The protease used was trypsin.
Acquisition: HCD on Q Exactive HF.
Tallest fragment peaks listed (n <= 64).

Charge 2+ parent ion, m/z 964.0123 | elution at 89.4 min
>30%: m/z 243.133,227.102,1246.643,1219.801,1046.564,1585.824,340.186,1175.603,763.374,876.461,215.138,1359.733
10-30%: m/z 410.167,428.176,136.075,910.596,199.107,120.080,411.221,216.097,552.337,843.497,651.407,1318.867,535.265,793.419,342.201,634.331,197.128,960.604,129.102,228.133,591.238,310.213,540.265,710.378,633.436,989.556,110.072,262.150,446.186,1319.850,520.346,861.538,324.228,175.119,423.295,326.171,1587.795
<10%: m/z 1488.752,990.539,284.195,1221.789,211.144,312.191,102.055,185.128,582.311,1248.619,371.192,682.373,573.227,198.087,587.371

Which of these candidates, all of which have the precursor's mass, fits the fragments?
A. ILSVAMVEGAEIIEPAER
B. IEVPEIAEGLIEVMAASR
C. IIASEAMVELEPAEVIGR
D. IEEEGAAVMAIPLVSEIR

Choice B, IEVPEIAEGLIEVMAASR. Matching b and y ions: 1 for A, 16 for B, 1 for C and 2 for D.

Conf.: confident
Fragment ions: imm(E) (102.06), y1 (175.12), internal IA (185.13), internal VP (197.13), internal PE-CO (199.11), a2 (215.14), internal PE (227.10), b2 (243.13), y2 (262.15), internal GLI (284.20), internal EVP (326.17), internal PEI (340.19), b3 (342.20), internal IAEG (371.19), internal PEIA (411.22), y5 (535.27), internal PEIAE (540.27), y6 (634.33), y7 (763.37), y15++ (793.42), y8 (876.46), y9 (989.56), y10 (1046.56), y11 (1175.60), y12 (1246.64), y13 (1359.73), y14 (1488.75), y15 (1585.82)